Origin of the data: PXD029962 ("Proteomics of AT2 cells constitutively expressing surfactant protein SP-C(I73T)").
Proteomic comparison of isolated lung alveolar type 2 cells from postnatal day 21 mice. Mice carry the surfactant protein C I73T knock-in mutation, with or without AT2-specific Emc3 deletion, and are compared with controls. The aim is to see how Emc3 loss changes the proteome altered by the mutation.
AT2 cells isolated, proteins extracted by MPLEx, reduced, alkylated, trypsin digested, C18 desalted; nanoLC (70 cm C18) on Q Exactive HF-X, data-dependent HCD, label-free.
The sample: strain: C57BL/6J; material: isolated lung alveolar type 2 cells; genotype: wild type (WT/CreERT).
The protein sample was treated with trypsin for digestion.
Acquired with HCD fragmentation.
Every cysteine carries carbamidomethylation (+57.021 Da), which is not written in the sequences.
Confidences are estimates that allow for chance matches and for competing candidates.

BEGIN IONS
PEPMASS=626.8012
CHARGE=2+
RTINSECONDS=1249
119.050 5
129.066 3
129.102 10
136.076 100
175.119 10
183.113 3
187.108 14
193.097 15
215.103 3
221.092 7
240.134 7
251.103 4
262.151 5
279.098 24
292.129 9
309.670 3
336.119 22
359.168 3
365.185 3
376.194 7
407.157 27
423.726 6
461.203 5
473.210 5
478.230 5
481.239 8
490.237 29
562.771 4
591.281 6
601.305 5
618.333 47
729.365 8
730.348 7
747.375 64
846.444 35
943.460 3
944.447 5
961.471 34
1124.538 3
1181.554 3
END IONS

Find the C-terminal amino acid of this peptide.
Arginine, symbol R.

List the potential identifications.
AGYDVEKNNSR
Probability: 0.99
Could also be: none found

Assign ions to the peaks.
mz,ion
129.07,b2
136.08,immonium Y
175.12,y1
187.11,DV-CO internal
193.10,GY-CO internal
215.10,DV internal
221.09,GY internal
251.10,YD-CO internal
262.15,y2
279.10,YD internal
292.13,b3
309.67,y5 2+
336.12,GYD internal
359.17,y3-NH3
365.19,y6-H2O 2+
376.19,y3
407.16,b4
423.73,y7 2+
473.21,y4-NH3
481.24,y8 2+
490.24,y4
562.77,y9 2+
591.28,y10 2+
601.31,y5-NH3
618.33,y5
729.37,y6-H2O
730.35,y6-NH3
747.38,y6
846.44,y7
943.46,y8-H2O
944.45,y8-NH3
961.47,y8
1124.54,y9
1181.55,y10